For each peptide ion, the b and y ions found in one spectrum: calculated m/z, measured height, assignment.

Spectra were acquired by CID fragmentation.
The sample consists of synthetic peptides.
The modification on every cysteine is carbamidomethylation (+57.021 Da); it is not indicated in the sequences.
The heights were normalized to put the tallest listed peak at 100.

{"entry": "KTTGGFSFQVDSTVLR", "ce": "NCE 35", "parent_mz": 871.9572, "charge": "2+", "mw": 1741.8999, "masses": [288.203, 331.198, 387.271, 388.219, 445.241, 459.256, 488.319, 527.272, 532.790, 575.351, 576.306, 584.785, 592.309, 649.841, 678.351, 679.341, 690.378, 728.359, 757.386, 789.446, 807.910, 826.409, 917.505, 954.468, 1053.536, 1064.573, 1151.605, 1168.563, 1255.595, 1298.674, 1355.695, 1356.643, 1412.717, 1455.711, 1513.765, 1568.796, 1614.812], "heights": [5, 2, 3, 2, 3, 2, 9, 3, 2, 100, 9, 3, 12, 2, 2, 10, 42, 4, 19, 48, 56, 23, 41, 11, 17, 44, 71, 75, 5, 21, 18, 15, 28, 6, 29, 12, 23], "label": ["y2", "b3", "y3", "b4", "b5", "y8++", "y4", "b10++", "y9++", "y5", "y10++", "b11++", "b6", "y11++", "y12++", "b7", "y6", "b14++", "y14++", "y7", "y15++", "b8", "y8", "b9", "b10", "y9", "y10", "b11", "b12", "y11", "y12", "b13", "y13", "b14", "y14", "b15", "y15"]}

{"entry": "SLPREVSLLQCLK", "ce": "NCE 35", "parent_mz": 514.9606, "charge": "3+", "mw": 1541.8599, "masses": [147.113, 201.123, 210.617, 260.197, 274.647, 298.176, 331.189, 341.698, 385.214, 387.731, 420.228, 431.247, 441.756, 454.277, 498.298, 545.302, 548.286, 562.327, 583.320, 623.353, 642.342, 661.370, 671.879, 682.388, 698.884, 728.421, 769.420, 774.454, 861.486, 882.504, 960.555, 995.588, 1123.647], "heights": [1, 8, 1, 3, 1, 1, 5, 3, 2, 4, 6, 4, 5, 2, 15, 1, 13, 2, 1, 1, 2, 9, 100, 3, 2, 1, 2, 2, 2, 3, 1, 1, 1], "label": ["y1", "b2", "y3++", "y2", "y4++", "b3", "y5++", "b6++", "b7++", "y6++", "y3", "y7++", "b8++", "b4", "b9++", "y9++", "y4", "b10++", "b5", "y10++", "b11++", "y5", "y11++", "b6", "b12++", "y12++", "b7", "y6", "y7", "b8", "y8", "b9", "b10"]}

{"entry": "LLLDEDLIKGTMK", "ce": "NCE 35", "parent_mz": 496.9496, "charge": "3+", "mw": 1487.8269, "masses": [147.113, 190.104, 227.175, 278.153, 282.662, 339.204, 340.259, 379.201, 395.746, 436.222, 453.260, 455.286, 517.781, 527.313, 564.317, 575.295, 584.329, 606.348, 671.868, 677.401, 688.379, 699.356, 790.486, 812.440, 905.512, 925.524, 1034.555, 1053.619, 1110.641, 1149.582, 1211.688], "heights": [1, 1, 100, 1, 1, 1, 8, 1, 8, 4, 8, 4, 22, 1, 3, 56, 1, 2, 1, 2, 93, 4, 1, 1, 1, 1, 1, 1, 1, 1, 1], "label": ["y1", "y3++", "b2", "y2", "y5++", "y6++", "b3", "y3", "y7++", "y4", "y8++", "b4", "y9++", "b9++", "y5", "y10++", "b5", "b11++", "b12++", "y6", "y12++", "b6", "y7", "b7", "y8", "b8", "y9", "b9", "b10", "y10", "b11"]}

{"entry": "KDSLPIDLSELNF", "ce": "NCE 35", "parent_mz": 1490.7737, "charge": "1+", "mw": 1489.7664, "masses": [444.245, 522.256, 541.298, 609.288, 654.382, 722.372, 769.409, 837.399, 882.493, 950.483, 969.525, 1047.536, 1098.568, 1160.620, 1211.652, 1247.652, 1325.695, 1362.679], "heights": [2, 2, 2, 4, 17, 4, 85, 10, 46, 7, 15, 47, 49, 7, 100, 10, 73, 2], "label": ["b4", "y4", "b5", "y5", "b6", "y6", "b7", "y7", "b8", "y8", "b9", "y9", "b10", "y10", "b11", "y11", "b12", "y12"]}

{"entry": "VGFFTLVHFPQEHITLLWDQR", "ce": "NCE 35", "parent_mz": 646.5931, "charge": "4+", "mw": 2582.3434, "masses": [303.178, 304.166, 359.188, 418.204, 437.567, 451.234, 451.250, 512.604, 513.930, 522.795, 524.784, 551.624, 552.282, 561.626, 573.311, 591.325, 604.284, 623.002, 637.340, 640.336, 655.846, 665.366, 678.030, 701.861, 711.713, 717.368, 719.875, 722.723, 761.065, 764.434, 768.402, 770.391, 803.751, 826.933, 830.452, 841.936, 877.457, 901.493, 910.466, 931.500, 933.999, 960.000, 990.541, 1016.542, 1044.584, 1048.562, 1067.066, 1083.580, 1141.094, 1145.614, 1181.643, 1273.673, 1535.797, 1652.858], "heights": [18, 7, 1, 4, 1, 3, 3, 1, 2, 1, 1, 5, 5, 1, 1, 1, 16, 2, 5, 1, 1, 2, 8, 1, 51, 5, 1, 5, 100, 1, 11, 1, 7, 1, 5, 8, 4, 1, 7, 8, 15, 2, 20, 1, 1, 1, 1, 1, 1, 1, 1, 1, 1, 1], "label": ["y2", "b3", "y5++", "y3", "y10+++", "b4", "b8++", "y12+++", "b13+++", "y8++", "b9++", "b14+++", "b5", "y13+++", "b10++", "y9++", "y4", "b16+++", "b11++", "y15+++", "y10++", "b6", "y16+++", "b12++", "y17+++", "y5", "y11++", "b18+++", "b19+++", "b7", "y12++", "b13++", "b20+++", "b14++", "y6", "y13++", "b15++", "b8", "y14++", "y7", "b16++", "y15++", "b17++", "y16++", "y8", "b9", "y17++", "b18++", "b19++", "b10", "y9", "b11", "y12", "b14"]}

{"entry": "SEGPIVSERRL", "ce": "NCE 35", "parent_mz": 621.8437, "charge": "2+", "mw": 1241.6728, "masses": [217.082, 274.103, 288.203, 371.156, 380.227, 436.769, 444.304, 478.246, 484.240, 485.296, 513.806, 556.296, 573.347, 578.328, 583.309, 660.379, 670.341, 759.447, 799.383, 872.531, 955.484, 969.584, 1026.605, 1111.585], "heights": [1, 1, 2, 1, 1, 1, 18, 1, 2, 3, 100, 11, 1, 1, 4, 1, 1, 1, 4, 1, 2, 1, 1, 1], "label": ["b2", "b3", "y2", "b4", "y6++", "y7++", "y3", "b9++", "b5", "y8++", "y9++", "b10++", "y4", "y10++", "b6", "y5", "b7", "y6", "b8", "y7", "b9", "y8", "y9", "b10"]}

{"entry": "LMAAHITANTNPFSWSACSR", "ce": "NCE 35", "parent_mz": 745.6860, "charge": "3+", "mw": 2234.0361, "masses": [211.594, 245.132, 247.113, 262.151, 316.169, 319.178, 383.669, 387.206, 405.221, 422.182, 427.185, 462.242, 493.219, 512.766, 524.265, 549.245, 569.787, 580.251, 606.267, 618.314, 637.349, 691.848, 713.812, 735.364, 738.397, 749.331, 766.330, 809.434, 828.404, 853.362, 856.396, 871.920, 907.438, 923.477, 960.445, 987.453, 995.963, 1000.431, 1024.524, 1030.969, 1061.483, 1097.483, 1138.567, 1211.526, 1235.620, 1312.574, 1382.688, 1469.721, 1711.786], "heights": [1, 5, 1, 10, 3, 1, 6, 3, 6, 33, 4, 7, 54, 15, 6, 100, 48, 68, 21, 89, 13, 39, 24, 38, 6, 1, 43, 6, 16, 83, 3, 24, 24, 15, 10, 34, 4, 16, 12, 6, 7, 62, 38, 7, 6, 1, 2, 2, 1], "label": ["y3++", "b2", "y4++", "y2", "b3", "b6++", "y6++", "b4", "b8++", "y3", "y7++", "b9++", "y4", "b10++", "b5", "y9++", "b11++", "y5", "y10++", "b12++", "b6", "b13++", "y12++", "b14++", "b7", "y13++", "y6", "b8", "b15++", "y7", "y15++", "b16++", "b17++", "b9", "y17++", "b18++", "y18++", "y8", "b10", "b19++", "y19++", "y9", "b11", "y10", "b12", "y11", "b13", "b14", "y15"]}

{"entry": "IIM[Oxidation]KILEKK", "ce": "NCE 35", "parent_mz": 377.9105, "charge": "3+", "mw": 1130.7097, "masses": [138.108, 147.113, 227.175, 251.657, 259.171, 275.208, 308.199, 315.713, 364.741, 374.211, 379.760, 404.250, 429.262, 453.278, 493.309, 509.820, 517.334, 615.390, 630.419, 728.474, 758.513, 857.516], "heights": [1, 3, 11, 1, 1, 5, 2, 3, 2, 1, 1, 4, 2, 100, 6, 71, 6, 2, 1, 1, 1, 1], "label": ["y2++", "y1", "b2", "b4++", "y4++", "y2", "b5++", "y5++", "b6++", "b3", "y6++", "y3", "b7++", "y7++", "b8++", "y8++", "y4", "b5", "y5", "b6", "y6", "b7"]}

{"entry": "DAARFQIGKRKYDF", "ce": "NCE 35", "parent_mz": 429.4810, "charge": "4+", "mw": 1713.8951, "masses": [166.086, 187.071, 207.608, 243.462, 281.113, 281.143, 286.161, 286.639, 305.168, 364.690, 385.549, 430.225, 434.572, 444.177, 510.284, 513.790, 533.963, 561.278, 572.271, 572.323, 577.819, 636.370, 651.354, 689.337, 717.902, 728.373, 729.404, 764.923, 775.415, 802.421, 856.468, 859.442, 913.489, 1026.573], "heights": [3, 13, 1, 1, 1, 1, 1, 1, 1, 1, 1, 1, 1, 1, 100, 15, 10, 3, 1, 1, 2, 1, 4, 1, 1, 1, 1, 1, 1, 1, 1, 1, 1, 1], "label": ["y1", "b2", "b4++", "y5+++", "y2", "b5++", "y6+++", "y4++", "y7+++", "y5++", "y9+++", "b8++", "y10+++", "y3", "y12+++", "y8++", "y13+++", "b5", "y4", "b10++", "y9++", "b11++", "y10++", "b6", "b12++", "y5", "y11++", "y12++", "b13++", "b7", "y6", "b8", "y7", "y8"]}

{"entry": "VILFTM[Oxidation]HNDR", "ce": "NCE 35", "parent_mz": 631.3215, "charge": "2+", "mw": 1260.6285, "masses": [213.160, 290.146, 326.244, 395.169, 404.189, 468.703, 473.312, 525.245, 541.248, 544.266, 574.360, 581.787, 688.283, 721.395, 789.331, 858.454, 936.399, 972.497, 1049.483, 1087.524], "heights": [10, 2, 8, 6, 7, 19, 4, 100, 14, 3, 4, 9, 11, 2, 29, 4, 28, 3, 20, 6], "label": ["b2", "y2", "b3", "y6++", "y3", "y7++", "b4", "y8++", "y4", "b9++", "b5", "y9++", "y5", "b6", "y6", "b7", "y7", "b8", "y8", "b9"]}

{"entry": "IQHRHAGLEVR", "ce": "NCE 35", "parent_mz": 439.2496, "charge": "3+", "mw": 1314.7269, "masses": [137.597, 175.119, 190.108, 202.119, 242.150, 258.661, 268.159, 274.187, 322.690, 336.688, 372.207, 379.209, 391.219, 400.717, 403.230, 457.259, 469.270, 516.314, 521.781, 535.310, 537.799, 571.315, 573.336, 601.829, 644.373, 672.369, 743.406, 781.432, 800.427, 913.511, 937.533, 1042.554], "heights": [1, 3, 1, 1, 8, 1, 1, 9, 9, 9, 14, 3, 1, 4, 9, 4, 11, 5, 10, 4, 100, 5, 17, 13, 9, 3, 1, 2, 1, 1, 1, 1], "label": ["y2++", "y1", "b3++", "y3++", "b2", "y4++", "b4++", "y2", "y6++", "b5++", "b6++", "b3", "y7++", "b7++", "y3", "b8++", "y8++", "y4", "b9++", "b4", "y9++", "b10++", "y5", "y10++", "y6", "b5", "b6", "y7", "b7", "b8", "y8", "b9"]}